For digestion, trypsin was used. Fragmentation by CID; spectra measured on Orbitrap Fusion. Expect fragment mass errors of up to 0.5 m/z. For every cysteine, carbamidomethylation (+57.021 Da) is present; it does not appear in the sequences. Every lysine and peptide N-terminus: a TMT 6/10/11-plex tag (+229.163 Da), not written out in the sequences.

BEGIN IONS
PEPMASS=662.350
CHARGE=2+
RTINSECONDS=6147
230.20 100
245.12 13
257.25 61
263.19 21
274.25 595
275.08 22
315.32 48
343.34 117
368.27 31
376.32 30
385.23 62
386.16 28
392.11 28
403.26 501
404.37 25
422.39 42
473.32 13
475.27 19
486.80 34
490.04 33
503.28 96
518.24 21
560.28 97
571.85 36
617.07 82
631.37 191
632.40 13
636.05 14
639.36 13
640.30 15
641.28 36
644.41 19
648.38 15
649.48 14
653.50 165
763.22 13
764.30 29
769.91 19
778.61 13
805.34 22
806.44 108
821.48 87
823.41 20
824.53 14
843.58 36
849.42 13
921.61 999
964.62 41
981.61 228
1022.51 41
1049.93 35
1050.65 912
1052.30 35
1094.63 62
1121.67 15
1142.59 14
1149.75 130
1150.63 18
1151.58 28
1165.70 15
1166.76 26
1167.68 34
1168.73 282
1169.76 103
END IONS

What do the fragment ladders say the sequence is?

The uncharged mass of the precursor at m/z 662.350 (2+) is 1322.685 Da.

We read the y series from the C-terminus, starting from water plus a proton (19.018):
y2 274.25: +255.23 = possibly R + V
y3 403.26: +129.01 = E
y4 518.24: +114.98 = D
y6 764.30: +246.06 = possibly D + M, or F + V, or M(+15.99) + V
y7 821.48: +57.18 = G
y8 981.61: +160.13 = C(+57.02)
Gap between the last y ion and the whole peptide (MH+): 342.08 = L/I with the terminal +229.16

b series, reading in from the N-terminus, initial value a proton (1.007):
b1 343.34: +342.33 = L/I with the terminal +229.16
b2 503.28: +159.94 = C(+57.02)
b3 560.28: +57.00 = G
b5 806.44: +246.16 = possibly D + M, or F + V, or M(+15.99) + V
b6 921.61: +115.17 = D
b7 1050.65: +129.04 = E
b8 1149.75: +99.10 = V
From the final b ion to the whole peptide (MH+ minus water): 155.93 = R

Putting the steps together: LCG[246.16]DEVR. This is not a full sequence. L stands for leucine or isoleucine, which have the same mass.

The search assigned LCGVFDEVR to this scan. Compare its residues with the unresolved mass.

Gap 246.16 -> VF (246.137)
Whole peptide: calculated 1322.686 Da, measured 1322.685.

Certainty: 99%
Labelled peaks:
- y2, 274.25
- y3, 403.26
- y4, 518.24
- y6, 764.30
- y7, 821.48
- y8, 981.61
- b1, 343.34
- b2, 503.28
- b3, 560.28
- b5, 806.44
- b6, 921.61
- b7, 1050.65
- b8, 1149.75
- y2-NH3, 257.25
- y3-H2O, 385.23
- y8-NH3, 964.62
- b4-H2O, 641.28
- a1, 315.32
- a4, 631.37
- a7, 1022.51
- precursor-H2O++, 653.50
- y3 isotope, 404.37
- b8 isotope, 1150.63